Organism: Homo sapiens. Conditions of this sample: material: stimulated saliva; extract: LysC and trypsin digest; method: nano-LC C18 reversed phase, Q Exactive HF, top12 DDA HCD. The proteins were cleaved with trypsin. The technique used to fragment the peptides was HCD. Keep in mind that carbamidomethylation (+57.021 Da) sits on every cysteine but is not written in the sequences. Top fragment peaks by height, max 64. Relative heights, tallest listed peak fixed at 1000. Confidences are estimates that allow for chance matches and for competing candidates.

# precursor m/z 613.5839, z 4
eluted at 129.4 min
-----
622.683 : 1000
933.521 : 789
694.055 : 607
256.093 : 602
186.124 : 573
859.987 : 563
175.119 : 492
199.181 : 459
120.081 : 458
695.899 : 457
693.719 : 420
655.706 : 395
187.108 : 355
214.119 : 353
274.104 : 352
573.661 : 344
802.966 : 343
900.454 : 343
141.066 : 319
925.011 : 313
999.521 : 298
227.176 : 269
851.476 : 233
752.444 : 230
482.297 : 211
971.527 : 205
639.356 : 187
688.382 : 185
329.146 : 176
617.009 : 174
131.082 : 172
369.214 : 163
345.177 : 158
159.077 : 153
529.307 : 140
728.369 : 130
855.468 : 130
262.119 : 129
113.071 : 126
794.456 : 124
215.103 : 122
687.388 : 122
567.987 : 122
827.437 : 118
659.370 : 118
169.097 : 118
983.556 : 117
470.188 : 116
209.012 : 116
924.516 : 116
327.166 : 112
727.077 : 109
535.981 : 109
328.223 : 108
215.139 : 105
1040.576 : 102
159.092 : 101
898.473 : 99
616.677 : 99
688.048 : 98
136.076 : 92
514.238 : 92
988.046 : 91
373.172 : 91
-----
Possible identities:
1) GTDVNVFNTILTTRSYPQLRR	confident, 99%
Modifications: none
Chemical formula: C107H175N33O33
Bond coverage: 11 of 20
Protein match: Annexin A1 (ANXA1, P04083)
Organism: Homo sapiens
Observed mass: 2450.306 Da
Assigned peaks: y15 3+ 622.683, y15 2+ 933.521, y17 3+ 13C 694.055, b3-H2O 256.093, internal VN-CO 186.124, y14 2+ 859.987, y1 175.119, internal IL-CO 199.181, immonium F 120.081, y11 2+ 695.899, y17 3+ 693.719, y16 3+ 655.706, internal DV-CO 187.108, internal VN 214.119, b3 274.104, y14 3+ 573.661, y13 2+ 802.966, b2-H2O 141.066, y15-NH3 2+ 925.011, internal IL 227.176, y14-NH3 2+ 851.476, y12 2+ 752.444, y10 2+ 639.356, internal DVN 329.146, a2 131.082, a4 345.177, b2 159.077, y8-H2O 2+ 529.307, internal FN 262.119, y13-NH3 2+ 794.456, internal DV 215.103, y11-NH3 2+ 687.388, b5-NH3 470.188, y15-H2O 2+ 924.516, internal TIL 328.223, internal TI 215.139, immonium Y 136.076, b4 373.172